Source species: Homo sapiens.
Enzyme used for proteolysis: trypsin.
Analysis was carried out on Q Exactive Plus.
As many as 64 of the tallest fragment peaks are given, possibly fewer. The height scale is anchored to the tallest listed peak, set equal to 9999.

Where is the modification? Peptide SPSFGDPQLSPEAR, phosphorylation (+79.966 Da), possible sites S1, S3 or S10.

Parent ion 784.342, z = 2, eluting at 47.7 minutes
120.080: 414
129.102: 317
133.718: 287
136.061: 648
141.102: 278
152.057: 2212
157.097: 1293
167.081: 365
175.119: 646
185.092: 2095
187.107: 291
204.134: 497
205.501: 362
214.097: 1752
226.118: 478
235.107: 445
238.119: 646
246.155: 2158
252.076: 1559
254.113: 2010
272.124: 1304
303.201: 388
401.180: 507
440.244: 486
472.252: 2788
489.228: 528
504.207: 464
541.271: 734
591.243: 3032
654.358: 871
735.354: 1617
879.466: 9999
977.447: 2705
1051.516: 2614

Site assignment: S10 (SPSFGDPQLS[+79.9663]PEAR). Ion evidence (b3 at 272.124, b6 at 591.243 and y8 at 977.447) fits S10, not S3. For b2 at 185.092, b6 at 591.243 and y8 at 977.447, S10 gives a match and placement on S1 gives none.

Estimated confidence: 99%
Interpreted peaks: y8-H3PO4 879.466; b6 591.243; y4 472.252; y8 977.447; y10-H3PO4 1051.516; y2 246.155; b2 185.092; b3-H2O 254.113; p-H3PO4^2+ 735.354; b3 272.124; a2 157.097; y6-H3PO4 654.358; y5-H3PO4 541.271; y1 175.119; y8^2+ 489.228; b4-H2O 401.180; y8-H3PO4^2+ 440.244; int(PQ) 226.118; int(PSFGD) 504.207; int(SF) 235.107; imm(F) 120.080; b2-H2O 167.081